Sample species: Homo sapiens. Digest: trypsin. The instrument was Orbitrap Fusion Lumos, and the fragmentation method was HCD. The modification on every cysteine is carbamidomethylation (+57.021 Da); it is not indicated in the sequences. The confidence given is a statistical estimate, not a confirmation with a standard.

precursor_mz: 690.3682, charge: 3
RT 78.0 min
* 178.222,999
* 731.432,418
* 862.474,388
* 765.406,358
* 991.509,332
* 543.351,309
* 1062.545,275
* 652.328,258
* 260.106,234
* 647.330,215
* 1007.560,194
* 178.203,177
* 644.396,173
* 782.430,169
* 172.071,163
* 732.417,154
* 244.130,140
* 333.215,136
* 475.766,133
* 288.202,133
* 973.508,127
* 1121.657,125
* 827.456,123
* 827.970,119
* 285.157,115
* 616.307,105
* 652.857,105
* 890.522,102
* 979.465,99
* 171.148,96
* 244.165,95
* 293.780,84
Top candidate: GNLMHVLK(+114.04)AEMSTPLSVK
Probability correct: 99%
Monoisotopic mass: 2068.0809 Da | Mass error: +0.9 ppm | Share of listed intensity explained: 52% | Bond coverage: 12 of 17 | Protein's organism: Homo sapiens | Precursor neutral mass: 2068.083 Da
Fragment annotation:
731.432  y7
862.474  y8
765.406  b7
991.509  y9
543.351  y5
1062.545  y10
652.328  b6
1007.560  b8
644.396  y6
172.071  b2
333.215  y3
973.508  y9-H2O
827.456  y14 2+
285.157  b3
652.857  y11 2+